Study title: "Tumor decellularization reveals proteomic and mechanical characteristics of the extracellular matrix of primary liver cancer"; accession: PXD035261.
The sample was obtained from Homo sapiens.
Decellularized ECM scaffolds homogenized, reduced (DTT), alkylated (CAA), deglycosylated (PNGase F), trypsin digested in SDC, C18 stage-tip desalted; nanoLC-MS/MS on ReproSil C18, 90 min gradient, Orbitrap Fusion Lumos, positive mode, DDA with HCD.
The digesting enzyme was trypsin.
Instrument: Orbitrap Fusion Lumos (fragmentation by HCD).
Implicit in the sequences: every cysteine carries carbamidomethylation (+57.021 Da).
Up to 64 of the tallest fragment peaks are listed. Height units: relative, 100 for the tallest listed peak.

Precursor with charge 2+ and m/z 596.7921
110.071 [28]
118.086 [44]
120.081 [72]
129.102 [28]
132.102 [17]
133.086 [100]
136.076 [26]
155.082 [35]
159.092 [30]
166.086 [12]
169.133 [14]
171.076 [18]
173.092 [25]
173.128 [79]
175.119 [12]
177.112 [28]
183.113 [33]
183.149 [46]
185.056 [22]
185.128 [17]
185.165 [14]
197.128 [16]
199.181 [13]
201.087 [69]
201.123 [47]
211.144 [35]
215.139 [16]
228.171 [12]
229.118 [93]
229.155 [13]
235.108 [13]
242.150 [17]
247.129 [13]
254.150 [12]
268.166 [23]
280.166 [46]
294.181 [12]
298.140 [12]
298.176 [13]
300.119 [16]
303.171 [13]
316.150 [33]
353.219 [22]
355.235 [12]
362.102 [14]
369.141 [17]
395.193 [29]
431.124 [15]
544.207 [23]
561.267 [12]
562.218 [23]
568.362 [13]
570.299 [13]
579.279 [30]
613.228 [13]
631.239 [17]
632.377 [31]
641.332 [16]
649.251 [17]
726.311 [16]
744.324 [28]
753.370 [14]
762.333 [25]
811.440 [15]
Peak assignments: y1 +V = 118.086, y2 +E = 247.129, b2 +SL = 201.123, b3 +D = 316.150, b5 +MD = 562.218, b6 +S = 649.251, b7 +I = 762.333, y2-H2O = 229.118, b2-H2O = 183.113, b3-H2O = 298.140, b5-H2O = 544.207, b6-H2O = 631.239, b7-H2O = 744.324, a2 = 173.128, int. DMD = 362.102
Top hit: SLDMDSIIAEV, probability 99%
Modified residues: none; Monoisotopic mass: 1191.5693 Da; Protein match: Keratin, type II cytoskeletal 8 (KRT8, P05787); Protein positions: 253-263; Species: Homo sapiens; Observed mass: 1191.570 Da; Residues whose order the peaks leave open: S1-L2, M4-D5, I8-A9